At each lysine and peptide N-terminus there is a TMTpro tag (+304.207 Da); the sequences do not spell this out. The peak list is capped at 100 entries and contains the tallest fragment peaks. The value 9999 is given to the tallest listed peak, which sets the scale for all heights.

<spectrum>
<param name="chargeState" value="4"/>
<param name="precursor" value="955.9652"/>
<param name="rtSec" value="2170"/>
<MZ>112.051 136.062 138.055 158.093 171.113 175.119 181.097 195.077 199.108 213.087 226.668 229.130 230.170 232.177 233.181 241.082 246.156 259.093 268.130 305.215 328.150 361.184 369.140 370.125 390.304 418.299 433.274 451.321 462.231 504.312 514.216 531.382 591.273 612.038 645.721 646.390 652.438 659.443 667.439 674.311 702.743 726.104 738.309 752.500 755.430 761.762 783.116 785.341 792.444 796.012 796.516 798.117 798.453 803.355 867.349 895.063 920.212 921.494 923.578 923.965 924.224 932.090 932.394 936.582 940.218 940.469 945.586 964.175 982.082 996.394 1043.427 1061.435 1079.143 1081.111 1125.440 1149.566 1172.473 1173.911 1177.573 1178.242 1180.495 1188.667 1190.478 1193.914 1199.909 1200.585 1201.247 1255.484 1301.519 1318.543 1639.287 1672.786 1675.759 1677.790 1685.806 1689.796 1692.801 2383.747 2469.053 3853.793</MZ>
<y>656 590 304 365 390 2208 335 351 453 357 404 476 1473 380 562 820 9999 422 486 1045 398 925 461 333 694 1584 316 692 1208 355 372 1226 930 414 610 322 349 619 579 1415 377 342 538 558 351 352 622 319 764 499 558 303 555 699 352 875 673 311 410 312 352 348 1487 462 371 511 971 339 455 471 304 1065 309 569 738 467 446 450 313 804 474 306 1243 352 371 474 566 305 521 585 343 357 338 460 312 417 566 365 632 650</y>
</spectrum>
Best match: ILQLKESRQEEM(ox)NSQQEEEEM(ox)ETDAR
Match confidence: 0.99
Not ruled out: none in contention
PTMs: oxidation on M12 and oxidation on M21
Calculated monoisotopic mass: 3819.8388 Da
Bonds covered: 15 of 25
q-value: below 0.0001
Source protein: Splicing factor 3B subunit 2 (SF3B2, Q13435)
Position in protein: 276-301
Species: Homo sapiens
Neutral mass: 3819.832 Da
Stretches of unproven order: L4-E6, S7-E10, M12-E17
Peaks accounted for: 175.119 y1, 246.156 y2, 361.184 y3, 181.097 y3²⁺, 462.231 y4, 591.273 y5, 738.309 y6, 867.349 y7, 996.394 y8, 1125.440 y9, 418.299 b1, 531.382 b2, 659.443 b3, 667.439 b6²⁺, 612.038 b10³⁺, 982.082 b11²⁺, 158.093 y1-NH3, 229.130 y2-NH3, 674.311 y6-CH4SO, 803.355 y7-CH4SO, 932.394 y8-CH4SO, 1061.435 y9-CH4SO, 1190.478 y10-CH4SO, 1318.543 y11-CH4SO, 390.304 a1, 305.215 cleaved tag

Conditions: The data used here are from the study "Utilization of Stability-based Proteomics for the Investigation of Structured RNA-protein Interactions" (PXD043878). organism=Homo sapiens. Protease for the digest: trypsin. Tandem mass spectra were obtained on Orbitrap Exploris 480 by means of HCD fragmentation.